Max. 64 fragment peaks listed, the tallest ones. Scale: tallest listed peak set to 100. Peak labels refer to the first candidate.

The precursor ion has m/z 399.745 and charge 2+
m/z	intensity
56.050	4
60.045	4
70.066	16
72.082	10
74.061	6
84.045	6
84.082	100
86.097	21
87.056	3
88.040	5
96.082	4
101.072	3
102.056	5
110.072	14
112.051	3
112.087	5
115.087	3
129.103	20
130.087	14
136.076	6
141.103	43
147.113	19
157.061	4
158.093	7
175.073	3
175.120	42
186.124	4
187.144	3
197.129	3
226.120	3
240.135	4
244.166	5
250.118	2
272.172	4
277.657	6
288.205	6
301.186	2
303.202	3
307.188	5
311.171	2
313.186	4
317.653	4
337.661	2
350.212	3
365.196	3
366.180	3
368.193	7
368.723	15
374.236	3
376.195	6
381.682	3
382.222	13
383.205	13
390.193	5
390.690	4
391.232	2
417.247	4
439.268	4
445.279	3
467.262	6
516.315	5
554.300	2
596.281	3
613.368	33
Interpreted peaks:
m/z 147.113: y(1) +K
m/z 303.202: y(3) +GV
m/z 374.236: y(4) +A
m/z 445.279: y(5) +A
m/z 516.315: y(6) +A
m/z 613.368: y(7) +P
m/z 307.188: y(7) 2+
m/z 186.124: b(1) +(cam)-K
m/z 129.103: y(1)-H2O
m/z 130.087: y(1)-NH3
m/z 240.135: b(5)-NH3 2+
m/z 391.232: precursor-NH3 2+
m/z 311.171: internal PAAA
m/z 368.193: internal PAAAG
m/z 467.262: internal PAAAGV
m/z 70.066: P immonium
m/z 72.082: V immonium
m/z 84.082: K-NH3 immonium
Proposed peptide: (cam)-KPAAAGVK, probability 0.90
PTMs: carbamidomethylation on the N-terminus
Chemical formula: C35H63N11O10
Calculated monoisotopic mass: 797.4759 Da
Intensity explained: 45%
Bonds covered: 6 of 7
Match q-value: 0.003
Measured neutral mass: 797.475 Da

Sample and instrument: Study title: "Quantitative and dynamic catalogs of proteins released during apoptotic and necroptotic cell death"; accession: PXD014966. The sample material stems from Homo sapiens. Sample details: time: 1 h; method: label-free. Digestion protease: trypsin. Fragmentation method: HCD.